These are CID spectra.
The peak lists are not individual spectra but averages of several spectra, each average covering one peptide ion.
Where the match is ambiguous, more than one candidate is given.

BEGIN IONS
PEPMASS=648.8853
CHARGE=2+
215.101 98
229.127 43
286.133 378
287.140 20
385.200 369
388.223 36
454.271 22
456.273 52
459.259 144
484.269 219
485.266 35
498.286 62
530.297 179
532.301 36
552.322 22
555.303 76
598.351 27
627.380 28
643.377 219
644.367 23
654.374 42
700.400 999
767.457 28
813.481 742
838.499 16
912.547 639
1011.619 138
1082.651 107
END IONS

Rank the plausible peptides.
1. DVAVVLGLAAAAAR: confident

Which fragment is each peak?
215.101  b2
229.127  y2-NH3
286.133  b3
287.140  b3 iso1
385.200  b4
388.223  y4
456.273  a5
459.259  y5
484.269  b5
485.266  b5 iso1
530.297  y6
643.377  y7
654.374  b7
700.400  y8
767.457  b8
813.481  y9
838.499  b9
912.547  y10
1011.619  y11
1082.651  y12

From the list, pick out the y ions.
y4, y5, y6, y7, y8, y9, y10, y11 and y12.

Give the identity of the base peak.
That's y8 at m/z 700.400, in other words the last 8 residues (GLAAAAAR), charge 1+.

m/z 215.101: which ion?
The annotation at m/z 215.101 is b2, which stands for the first 2 residues (DV), charge 1+.

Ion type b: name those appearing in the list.
b2, b3, b4, b5, b7, b8 and b9.